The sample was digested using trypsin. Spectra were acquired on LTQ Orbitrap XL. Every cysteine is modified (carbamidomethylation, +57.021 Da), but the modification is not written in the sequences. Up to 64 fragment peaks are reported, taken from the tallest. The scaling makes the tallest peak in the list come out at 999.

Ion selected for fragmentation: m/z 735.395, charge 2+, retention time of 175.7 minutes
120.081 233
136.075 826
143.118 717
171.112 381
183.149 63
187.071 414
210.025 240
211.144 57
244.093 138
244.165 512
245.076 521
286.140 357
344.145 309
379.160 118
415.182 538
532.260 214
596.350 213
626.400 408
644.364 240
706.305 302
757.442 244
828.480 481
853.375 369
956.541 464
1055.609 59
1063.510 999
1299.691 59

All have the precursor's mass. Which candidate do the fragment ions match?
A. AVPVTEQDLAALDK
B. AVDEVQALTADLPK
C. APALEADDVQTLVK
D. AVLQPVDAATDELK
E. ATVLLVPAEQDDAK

Choice B (AVDEVQALTADLPK). How many b and y ions match? 2 for A, 10 for B, 0 for C, 2 for D and 0 for E.

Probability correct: 99%
Peak assignments: a2 at 143.12, b2 at 171.11, internal-LP-28 at 183.15, internal-AD at 187.07, internal-LP at 211.14, y2 at 244.17, internal-DE at 245.08, b3 at 286.14, internal-VDE at 344.15, b4 at 415.18, y6 at 644.36, y7 at 757.44, y8 at 828.48, y9 at 956.54, y10 at 1055.61, y12 at 1299.69